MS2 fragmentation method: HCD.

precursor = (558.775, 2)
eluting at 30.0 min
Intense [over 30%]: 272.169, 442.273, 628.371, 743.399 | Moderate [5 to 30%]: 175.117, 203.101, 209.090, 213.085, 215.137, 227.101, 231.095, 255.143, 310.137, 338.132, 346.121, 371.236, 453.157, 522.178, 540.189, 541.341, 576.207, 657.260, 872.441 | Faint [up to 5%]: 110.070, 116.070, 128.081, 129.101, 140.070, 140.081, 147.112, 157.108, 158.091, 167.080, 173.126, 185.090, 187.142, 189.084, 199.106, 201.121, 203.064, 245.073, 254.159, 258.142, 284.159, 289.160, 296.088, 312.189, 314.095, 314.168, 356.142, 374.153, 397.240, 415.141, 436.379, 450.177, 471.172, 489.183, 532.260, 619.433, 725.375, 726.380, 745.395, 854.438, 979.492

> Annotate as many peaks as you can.
a1 (116.070); y1-18 (157.108); y1-17 (158.091); y1 (175.117); int DS (203.064); int TE-28 (203.101); int TE-18 (213.085); b2-18 (227.101); int TE (231.095); int ED (245.073); y2-18 (254.159); y2-17 (255.143); int SVA (258.142); y2 (272.169); int TED (346.121); b3-18 (356.142); y3 (371.236); b3 (374.153); y4 (442.273); b4-18 (471.172); b4 (489.183); y5 (541.341); b5 (576.207); y6 (628.371); b6-18 (657.260); y7-17 (726.380); y7 (743.399); y8-18 (854.438); y8 (872.441)

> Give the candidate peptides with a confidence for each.
[+42.0106]-TTEDSVAVPR
Confidence in the match: 0.99

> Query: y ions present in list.
y1, y2, y3, y4, y5, y6, y7 and y8.